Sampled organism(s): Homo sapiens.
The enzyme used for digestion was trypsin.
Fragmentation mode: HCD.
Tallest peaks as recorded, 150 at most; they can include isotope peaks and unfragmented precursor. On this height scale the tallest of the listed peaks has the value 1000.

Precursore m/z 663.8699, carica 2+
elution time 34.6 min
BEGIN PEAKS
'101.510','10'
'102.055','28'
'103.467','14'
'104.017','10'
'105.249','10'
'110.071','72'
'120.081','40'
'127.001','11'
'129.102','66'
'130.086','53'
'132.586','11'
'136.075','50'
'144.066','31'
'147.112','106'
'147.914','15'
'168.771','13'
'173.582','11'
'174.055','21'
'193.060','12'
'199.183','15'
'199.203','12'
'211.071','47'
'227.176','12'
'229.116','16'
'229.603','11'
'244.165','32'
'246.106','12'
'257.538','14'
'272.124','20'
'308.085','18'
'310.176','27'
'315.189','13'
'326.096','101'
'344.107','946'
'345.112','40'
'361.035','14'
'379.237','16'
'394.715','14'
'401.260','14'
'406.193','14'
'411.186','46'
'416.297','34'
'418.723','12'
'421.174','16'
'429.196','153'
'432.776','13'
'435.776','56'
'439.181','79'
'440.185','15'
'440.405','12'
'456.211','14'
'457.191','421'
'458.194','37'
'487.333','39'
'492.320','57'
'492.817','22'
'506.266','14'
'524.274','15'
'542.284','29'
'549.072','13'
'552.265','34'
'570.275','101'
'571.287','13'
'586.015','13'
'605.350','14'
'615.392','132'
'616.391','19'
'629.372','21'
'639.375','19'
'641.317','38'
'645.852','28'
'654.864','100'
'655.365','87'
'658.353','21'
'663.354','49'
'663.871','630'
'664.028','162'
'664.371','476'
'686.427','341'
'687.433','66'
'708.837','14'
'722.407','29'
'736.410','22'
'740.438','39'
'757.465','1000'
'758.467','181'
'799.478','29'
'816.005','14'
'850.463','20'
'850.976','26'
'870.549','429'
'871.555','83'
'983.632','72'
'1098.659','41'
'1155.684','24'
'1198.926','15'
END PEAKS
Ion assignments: immonium E = 102.055; y1-H2O = 129.102; y1-NH3 = 130.086; a1 = 144.066; y1 = 147.112; b2-H2O = 211.071; int LI = 227.176; int DL = 229.116; b3-H2O = 326.096; b3 = 344.107; b3 isotope = 345.112; y7++ = 379.237; y3 = 416.297; a4 = 429.196; y8++ = 435.776; b4-H2O = 439.181; b4-H2O isotope = 440.185; b4 = 457.191; b4 isotope = 458.194; y4 = 487.333; y9++ = 492.320; y9++ isotope = 492.817; b5-H2O = 552.265; b5 = 570.275; y5 = 615.392; y5 isotope = 616.391; b6 = 641.317; parent-H2O++ = 654.864; parent-H2O++ isotope = 655.365; parent++ = 663.871; parent++ isotope = 664.371; y6 = 686.427; y6 isotope = 687.433; y7-NH3 = 740.438; y7 = 757.465; y7 isotope = 758.467; y8 = 870.549; y8 isotope = 871.555; y9 = 983.632; y10 = 1098.659; y11 = 1155.684
Best hit: [+42.0106]-EGDLIAAQARLK - firm, 99%
Modified residues: acetylation on the N-terminus | Calculated monoisotopic mass: 1325.7303 Da | Backbone bonds with an ion: 10 of 11 | Protein: Prelamin-A/C (LMNA, P02545) | Location: 124-135 | Taxon: Homo sapiens | Neutral mass: 1325.725 Da